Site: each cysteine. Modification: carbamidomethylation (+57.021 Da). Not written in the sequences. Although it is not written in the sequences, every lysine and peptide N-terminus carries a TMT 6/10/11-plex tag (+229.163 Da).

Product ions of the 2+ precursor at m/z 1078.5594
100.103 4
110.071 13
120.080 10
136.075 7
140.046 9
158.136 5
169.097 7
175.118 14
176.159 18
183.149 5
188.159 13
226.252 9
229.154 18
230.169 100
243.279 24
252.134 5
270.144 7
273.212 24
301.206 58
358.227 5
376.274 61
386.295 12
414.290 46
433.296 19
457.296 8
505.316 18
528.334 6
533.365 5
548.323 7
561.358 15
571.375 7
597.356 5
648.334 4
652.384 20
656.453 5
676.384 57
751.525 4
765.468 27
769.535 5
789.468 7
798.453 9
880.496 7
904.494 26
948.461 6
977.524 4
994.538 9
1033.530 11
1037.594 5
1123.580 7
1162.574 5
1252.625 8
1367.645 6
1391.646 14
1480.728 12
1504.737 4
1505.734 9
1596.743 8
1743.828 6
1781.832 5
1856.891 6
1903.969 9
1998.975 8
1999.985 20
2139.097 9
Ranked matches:
* ALFDLDEENDLFEK (99%)
Formula: C92[13C]8H152N18[15N]2O32 | Monoisotopic mass: 2155.1091 Da | Mass error: -2.2 ppm | Share of listed intensity explained: 63% | Species: Nematostella vectensis | Observed mass: 2155.104 Da
Interpreted peaks: 376.274 [y1]; 505.316 [y2]; 652.384 [y3]; 765.468 [y4]; 880.496 [y5]; 994.538 [y6]; 1123.580 [y7]; 1252.625 [y8]; 1367.645 [y9]; 1480.728 [y10]; 301.206 [b1]; 414.290 [b2]; 561.358 [b3]; 676.384 [b4]; 789.468 [b5]; 904.494 [b6]; 1033.530 [b7]; 1162.574 [b8]; 1391.646 [b10]; 1504.737 [b11]; 273.212 [a1]; 386.295 [a2]; 533.365 [a3]; 120.080 [imm F]; 230.169 [cleaved tag]

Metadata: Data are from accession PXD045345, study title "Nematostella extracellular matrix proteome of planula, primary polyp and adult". The sample was obtained from Nematostella vectensis. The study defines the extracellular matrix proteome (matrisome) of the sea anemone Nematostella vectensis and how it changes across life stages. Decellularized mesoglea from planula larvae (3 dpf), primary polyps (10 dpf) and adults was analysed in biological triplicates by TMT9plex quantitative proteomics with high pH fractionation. Conditions of this sample: material: decellularized mesoglea (extracellular matrix). The protease here was trypsin. Recorded on Q Exactive.